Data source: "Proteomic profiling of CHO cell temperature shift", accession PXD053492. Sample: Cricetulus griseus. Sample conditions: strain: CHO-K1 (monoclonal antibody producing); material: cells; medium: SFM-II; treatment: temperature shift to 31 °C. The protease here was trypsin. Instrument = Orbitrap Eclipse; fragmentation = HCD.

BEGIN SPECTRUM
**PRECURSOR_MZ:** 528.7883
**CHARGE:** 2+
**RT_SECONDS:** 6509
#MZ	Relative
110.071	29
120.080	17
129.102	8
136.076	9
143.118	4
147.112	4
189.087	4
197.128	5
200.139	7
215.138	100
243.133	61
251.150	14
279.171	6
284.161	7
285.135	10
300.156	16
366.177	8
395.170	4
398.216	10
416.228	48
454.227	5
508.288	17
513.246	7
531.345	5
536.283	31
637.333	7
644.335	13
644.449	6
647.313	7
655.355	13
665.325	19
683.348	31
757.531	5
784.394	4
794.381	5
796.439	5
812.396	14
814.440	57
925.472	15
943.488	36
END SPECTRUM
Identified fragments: {"imm. H": 110.071, "imm. F": 120.080, "a2": 215.138, "b2": 243.133, "internal IH": 251.150, "y2": 279.171, "internal HF": 285.135, "b3": 300.156, "internal DIH": 366.177, "y3-H2O": 398.216, "y3": 416.228, "internal DIHF": 513.246, "y5": 644.335, "y7-H2O": 796.439, "y7": 814.440, "b8": 925.472, "y8": 943.488}
Ranked matches:
- IEGLDIHFI (99%)
PTMs: none | Precursor error: -2.9 ppm | Explained intensity: 67% | Bonds covered: 7 of 8 | Cleavage: one end was not made by the enzyme